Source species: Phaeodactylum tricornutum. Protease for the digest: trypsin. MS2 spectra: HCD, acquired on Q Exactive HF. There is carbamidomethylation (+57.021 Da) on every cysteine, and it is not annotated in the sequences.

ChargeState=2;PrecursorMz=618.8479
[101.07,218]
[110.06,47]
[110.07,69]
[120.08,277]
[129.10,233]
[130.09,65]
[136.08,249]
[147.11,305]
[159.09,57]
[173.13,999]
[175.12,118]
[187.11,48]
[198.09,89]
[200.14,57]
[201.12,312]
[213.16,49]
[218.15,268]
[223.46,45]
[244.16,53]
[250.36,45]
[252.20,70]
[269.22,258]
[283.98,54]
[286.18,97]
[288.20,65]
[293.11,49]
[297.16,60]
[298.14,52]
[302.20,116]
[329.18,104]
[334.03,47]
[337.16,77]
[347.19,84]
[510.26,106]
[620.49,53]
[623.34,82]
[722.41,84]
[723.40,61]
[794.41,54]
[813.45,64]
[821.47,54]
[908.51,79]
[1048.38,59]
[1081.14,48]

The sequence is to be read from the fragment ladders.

The precursor at m/z 618.8479, charge 2+, has a neutral mass of 1235.681 Da.

y-ion series, C-terminus onward, starting at 19.018 (water plus a proton):
y1 147.11: +128.09 = K
y2 218.15: +71.04 = A
y3 347.19: +129.04 = E
y4 510.26: +163.07 = Y
y5 623.34: +113.08 = L/I
y6 722.41: +99.07 = V
y7 821.47: +99.06 = V
y8 908.51: +87.04 = S
End of the y ladder to MH+: 328.18 = residues left unassigned

The b series goes from the N-terminus, and its starting value is a proton (1.007):
b2 201.12: +200.11 = maybe L/I + S, or T + V; order not shown
b3 329.18: +128.06 = Q

Together the steps give <200.11>QSVVLYEAK, with each open stretch written as its mass. I and L are not distinguished.

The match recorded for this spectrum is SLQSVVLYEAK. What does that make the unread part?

SL accounts for the 200.11 gap (calc. 200.116).
Its calculated mass is 1235.676 Da, and the precursor gives 1235.681.

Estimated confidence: 99%
Peak assignments:
- y1, 147.11
- y2, 218.15
- y3, 347.19
- y4, 510.26
- y5, 623.34
- y6, 722.41
- y7, 821.47
- y8, 908.51
- b2, 201.12
- b3, 329.18
- y1-H2O, 129.10
- y1-NH3, 130.09
- y2-H2O, 200.14
- a2, 173.13
- internal SV, 187.11
- internal VL, 213.16
- internal SVV, 286.18
- internal YE, 293.11
- immonium Q, 101.07
- immonium Y, 136.08